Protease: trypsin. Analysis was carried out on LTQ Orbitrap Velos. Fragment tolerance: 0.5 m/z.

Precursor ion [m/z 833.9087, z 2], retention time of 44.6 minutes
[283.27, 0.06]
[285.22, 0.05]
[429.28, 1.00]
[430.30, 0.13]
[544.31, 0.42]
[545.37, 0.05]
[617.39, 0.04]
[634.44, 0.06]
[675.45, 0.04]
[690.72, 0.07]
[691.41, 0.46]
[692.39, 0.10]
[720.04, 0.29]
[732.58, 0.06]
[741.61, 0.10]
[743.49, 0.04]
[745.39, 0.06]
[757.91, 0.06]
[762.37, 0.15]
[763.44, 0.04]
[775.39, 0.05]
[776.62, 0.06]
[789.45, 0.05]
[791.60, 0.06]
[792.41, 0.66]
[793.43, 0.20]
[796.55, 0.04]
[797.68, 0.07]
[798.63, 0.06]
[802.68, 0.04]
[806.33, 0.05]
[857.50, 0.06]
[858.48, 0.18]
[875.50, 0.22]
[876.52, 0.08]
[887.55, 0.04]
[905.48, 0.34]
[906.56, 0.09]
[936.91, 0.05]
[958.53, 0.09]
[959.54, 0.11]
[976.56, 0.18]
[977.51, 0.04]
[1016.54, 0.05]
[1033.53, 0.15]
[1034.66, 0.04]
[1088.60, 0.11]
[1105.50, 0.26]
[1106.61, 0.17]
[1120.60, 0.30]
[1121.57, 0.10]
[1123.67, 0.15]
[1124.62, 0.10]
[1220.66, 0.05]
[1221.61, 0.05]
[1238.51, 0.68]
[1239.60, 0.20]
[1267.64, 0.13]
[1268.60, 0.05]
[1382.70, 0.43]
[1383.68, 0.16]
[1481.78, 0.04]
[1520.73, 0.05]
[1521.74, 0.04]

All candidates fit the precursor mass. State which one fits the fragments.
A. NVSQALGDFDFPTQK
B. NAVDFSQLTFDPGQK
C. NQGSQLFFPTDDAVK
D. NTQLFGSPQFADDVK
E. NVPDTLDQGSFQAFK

Chosen: B (NAVDFSQLTFDPGQK).

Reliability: 99%
Matched peaks:
- y_4, 429.28
- b_11, 1238.51
- y_7, 792.41
- y_6, 691.41
- y_12, 1382.70
- y_5, 544.31
- y_8, 905.48
- y_10, 1120.60
- b_10-H2O, 1105.50
- b_8, 875.50
- b_11 isotope, 1239.60
- y_7 isotope, 793.43
- b_9, 976.56
- b_8-NH3, 858.48
- b_10-H2O isotope, 1106.61
- y_12 isotope, 1383.68
- b_10, 1123.67
- y_9, 1033.53
- b_7, 762.37
- y_11, 1267.64
- y_4 isotope, 430.30
- b_9-NH3, 959.54
- b_10 isotope, 1124.62
- y_10 isotope, 1121.57
- y_6 isotope, 692.39
- y_13++, 741.61
- y_8 isotope, 906.56
- b_9-H2O, 958.53
- b_8 isotope, 876.52
- b_7-NH3, 745.39
- b_8-H2O, 857.50
- y_7-NH3, 775.39
- y_9-NH3, 1016.54
- y_11 isotope, 1268.60
- b_11-H2O, 1220.66
- b_14, 1520.73
- b_3, 285.22
- y_5 isotope, 545.37
- y_8-H2O, 887.55
- y_13, 1481.78
- b_6-NH3, 617.39
- b_9 isotope, 977.51
- y_9 isotope, 1034.66
- b_14 isotope, 1521.74
- b_7 isotope, 763.44